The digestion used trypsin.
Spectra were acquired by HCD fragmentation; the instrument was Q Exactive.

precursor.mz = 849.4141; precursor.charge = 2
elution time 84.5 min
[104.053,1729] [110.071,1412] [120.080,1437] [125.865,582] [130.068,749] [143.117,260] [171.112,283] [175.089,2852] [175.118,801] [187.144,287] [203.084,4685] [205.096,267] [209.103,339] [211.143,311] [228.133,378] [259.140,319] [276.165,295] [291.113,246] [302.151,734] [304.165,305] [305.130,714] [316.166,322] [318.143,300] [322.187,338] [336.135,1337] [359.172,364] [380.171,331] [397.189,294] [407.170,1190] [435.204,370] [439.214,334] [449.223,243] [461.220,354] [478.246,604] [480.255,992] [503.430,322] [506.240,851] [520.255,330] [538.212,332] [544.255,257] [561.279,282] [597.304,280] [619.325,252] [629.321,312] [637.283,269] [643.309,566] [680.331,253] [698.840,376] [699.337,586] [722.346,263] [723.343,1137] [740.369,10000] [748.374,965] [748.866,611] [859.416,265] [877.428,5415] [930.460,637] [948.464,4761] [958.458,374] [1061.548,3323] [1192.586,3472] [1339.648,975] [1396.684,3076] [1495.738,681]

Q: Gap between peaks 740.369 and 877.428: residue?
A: Here the gap is 137.059, a match for histidine (H) with its residue mass of 137.059.

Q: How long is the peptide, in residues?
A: It contains 15 residues.

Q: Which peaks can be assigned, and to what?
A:
ion	m/z
M immonium	104.053
H immonium	110.071
F immonium	120.080
AV-CO internal	143.117
AV internal	171.112
a2+	175.089
y1+	175.118
b2+	203.084
GF internal	205.096
AH internal	209.103
AVG internal	228.133
y2-NH3+	259.140
y2+	276.165
b3+	302.151
VGF internal	304.165
MLA internal	316.166
PYG internal	318.143
LAH internal	322.187
GFM internal	336.135
b4+	359.172
VGFM internal	435.204
y7++	439.214
a5+	478.246
y4+	480.255
b5+	506.240
b6+	637.283
y5+	643.309
y12++	698.840
y12++ isotope	699.337
y6-NH3+	723.343
y6+	740.369
y13++	748.374
y7-H2O+	859.416
y7+	877.428
y8-H2O+	930.460
y8+	948.464
b9+	958.458
y9+	1061.548
y10+	1192.586
y11+	1339.648
y12+	1396.684
y13+	1495.738

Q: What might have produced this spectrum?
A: MAVGFMLAHPYGFTR, confident, 99%

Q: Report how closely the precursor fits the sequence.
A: Theoretical m/z = 849.4182, thus error = -4.8 ppm.